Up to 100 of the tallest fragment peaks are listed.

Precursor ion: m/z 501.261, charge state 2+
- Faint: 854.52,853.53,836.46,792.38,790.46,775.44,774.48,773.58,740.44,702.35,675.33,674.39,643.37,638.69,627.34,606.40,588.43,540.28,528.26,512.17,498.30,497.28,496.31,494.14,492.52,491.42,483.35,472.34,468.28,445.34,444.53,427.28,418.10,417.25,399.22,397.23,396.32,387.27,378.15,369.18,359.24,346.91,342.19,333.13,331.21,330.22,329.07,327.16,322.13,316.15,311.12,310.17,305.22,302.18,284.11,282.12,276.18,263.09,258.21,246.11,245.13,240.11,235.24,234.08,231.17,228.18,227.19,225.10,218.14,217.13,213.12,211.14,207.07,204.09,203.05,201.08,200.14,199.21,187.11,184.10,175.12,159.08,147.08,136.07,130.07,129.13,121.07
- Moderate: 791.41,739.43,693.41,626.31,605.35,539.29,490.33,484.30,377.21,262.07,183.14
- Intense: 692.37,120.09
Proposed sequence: (-17.03)-QVVSDLTEK
Chance of being right: 99%
Next best: none close
PTMs: cyclisation to pyroglutamate on the N-terminus
Formula: C43H72N10O17
Explained intensity: 48%
Cleavages seen: 7 of 8
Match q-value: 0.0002
Protein: Large ribosomal subunit protein uL10 (rplJ, B8I5N0)
Position in protein: 12-20
Protein's organism: Ruminiclostridium cellulolyticum
Measured neutral mass: 1000.507 Da
Fragment assignments:
| m/z | ion |
|---|---|
| 147.08 | y(1) |
| 276.18 | y(2) |
| 377.21 | y(3) |
| 490.33 | y(4) |
| 605.35 | y(5) |
| 692.37 | y(6) |
| 791.41 | y(7) |
| 396.32 | y(7)++ |
| 211.14 | b(2) |
| 310.17 | b(3) |
| 397.23 | b(4) |
| 512.17 | b(5) |
| 129.13 | y(1)-H2O |
| 258.21 | y(2)-H2O |
| 359.24 | y(3)-H2O |
| 472.34 | y(4)-H2O |
| 674.39 | y(6)-H2O |
| 183.14 | a(2) |
| 282.12 | a(3) |
| 378.15 | y(3) isotope |
| 491.42 | y(4) isotope |
| 606.40 | y(5) isotope |
| 693.41 | y(6) isotope |
| 792.38 | y(7) isotope |

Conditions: Experimental condition: organism: Ruminiclostridium cellulolyticum + Desulfovibrio vulgaris + Methanospirillum hungatei + Methanosaeta concilii; strain: H10 + Hildenborough + JF-1 + GP6; material: cells (quad-culture cell pellet); medium: modified VM medium with 10 g/L cellulose. The peptides come from proteins digested with trypsin. For these measurements the instrument was LTQ Orbitrap Elite and fragmentation was done by HCD. Fragment masses are of low resolution, good to about 0.5 m/z.